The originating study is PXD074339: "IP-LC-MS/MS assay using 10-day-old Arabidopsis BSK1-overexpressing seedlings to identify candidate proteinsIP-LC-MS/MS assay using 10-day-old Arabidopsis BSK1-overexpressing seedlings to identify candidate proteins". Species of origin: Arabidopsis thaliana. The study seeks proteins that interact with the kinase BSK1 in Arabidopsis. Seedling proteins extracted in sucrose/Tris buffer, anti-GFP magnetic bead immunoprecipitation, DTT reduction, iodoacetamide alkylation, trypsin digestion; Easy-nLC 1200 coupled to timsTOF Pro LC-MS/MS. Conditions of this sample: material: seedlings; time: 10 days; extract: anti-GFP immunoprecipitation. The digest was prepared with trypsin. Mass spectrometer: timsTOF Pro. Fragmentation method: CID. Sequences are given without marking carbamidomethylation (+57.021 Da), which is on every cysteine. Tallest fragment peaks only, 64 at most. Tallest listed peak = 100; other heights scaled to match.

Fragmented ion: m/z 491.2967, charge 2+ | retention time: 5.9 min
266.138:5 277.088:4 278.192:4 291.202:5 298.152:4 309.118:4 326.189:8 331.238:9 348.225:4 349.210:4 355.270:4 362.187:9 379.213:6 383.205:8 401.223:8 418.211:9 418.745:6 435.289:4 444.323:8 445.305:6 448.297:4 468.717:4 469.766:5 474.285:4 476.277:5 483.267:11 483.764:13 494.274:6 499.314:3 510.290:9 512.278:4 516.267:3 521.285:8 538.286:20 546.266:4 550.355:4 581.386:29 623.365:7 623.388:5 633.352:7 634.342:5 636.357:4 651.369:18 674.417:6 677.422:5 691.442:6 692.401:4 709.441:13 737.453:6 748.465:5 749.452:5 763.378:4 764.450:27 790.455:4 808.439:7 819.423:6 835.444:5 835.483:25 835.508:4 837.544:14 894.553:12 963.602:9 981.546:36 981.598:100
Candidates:
  SGKQHLLAK: 99%
Mods: none | Chemical formula: C43H76N14O12 | Monoisotopic mass: 980.5767 Da | Precursor mass error: +2.2 ppm | Explained intensity: 55% | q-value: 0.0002 | Protein's organism: Arabidopsis thaliana
Ion assignments:
331.238	y3
444.323	y4
581.386	y5
709.441	y6
837.544	y7
894.553	y8
401.223	b4
538.286	b5
651.369	b6
326.189	b6++
764.450	b7
835.483	b8
692.401	y6-NH3
383.205	b4-H2O
633.352	b6-H2O
634.342	b6-NH3
623.365	a6
981.598	precursor
379.213	int QHL